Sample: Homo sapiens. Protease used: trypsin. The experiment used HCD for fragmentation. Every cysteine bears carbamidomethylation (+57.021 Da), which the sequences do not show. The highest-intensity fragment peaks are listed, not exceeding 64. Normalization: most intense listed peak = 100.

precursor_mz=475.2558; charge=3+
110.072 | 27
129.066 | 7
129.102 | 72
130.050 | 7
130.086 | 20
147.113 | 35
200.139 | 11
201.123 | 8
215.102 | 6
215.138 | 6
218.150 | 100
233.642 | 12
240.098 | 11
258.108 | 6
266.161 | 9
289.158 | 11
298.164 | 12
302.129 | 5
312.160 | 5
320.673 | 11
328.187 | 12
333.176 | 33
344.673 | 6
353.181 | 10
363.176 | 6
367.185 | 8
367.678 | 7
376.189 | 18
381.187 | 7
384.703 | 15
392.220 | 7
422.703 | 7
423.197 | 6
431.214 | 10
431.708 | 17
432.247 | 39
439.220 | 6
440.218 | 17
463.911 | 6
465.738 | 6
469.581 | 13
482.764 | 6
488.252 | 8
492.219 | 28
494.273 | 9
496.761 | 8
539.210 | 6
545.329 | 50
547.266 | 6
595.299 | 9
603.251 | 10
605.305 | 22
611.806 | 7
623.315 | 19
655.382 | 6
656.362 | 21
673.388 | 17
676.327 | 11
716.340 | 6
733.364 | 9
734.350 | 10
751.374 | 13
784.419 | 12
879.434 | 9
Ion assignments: {"218.150": "y2+", "129.102": "y1-H2O+", "545.329": "y5+", "432.247": "y4+", "147.113": "y1+", "333.176": "y3+", "110.072": "Imm-H", "605.305": "b5-H2O+", "656.362": "y6-NH3+", "130.086": "y1-NH3+", "623.315": "b5+", "376.189": "b6++", "431.708": "b7-NH3++", "673.388": "y6+", "440.218": "b7++", "751.374": "b6+", "469.581": "parent-NH3+++", "328.187": "internal LVD", "784.419": "y7-NH3+", "200.139": "y2-H2O+", "431.214": "b7-H2O++", "734.350": "b6-NH3+", "266.161": "b2+", "595.299": "b10-NH3++", "733.364": "b6-H2O+", "494.273": "b4+", "879.434": "b7+", "488.252": "b8-NH3++", "201.123": "y2-NH3+", "367.185": "b6-H2O++", "496.761": "b8++", "367.678": "b6-NH3++", "381.187": "b3+", "392.220": "y7-H2O++", "363.176": "b3-H2O+", "655.382": "y6-H2O+", "258.108": "internal Q(deam)Q", "215.102": "internal VD", "312.160": "b5++"}
Possible peptides:
- HKDLQ(deam)QQLVDAK (confidence 99%)
Modifications: deamidation on Q5
Theoretical neutral mass: 1422.7467 Da
Matched intensity: 76%
Source protein: Alpha-taxilin (TXLNA, P40222)
Organism: Homo sapiens
Order not fixed by the main ion series: H1-K2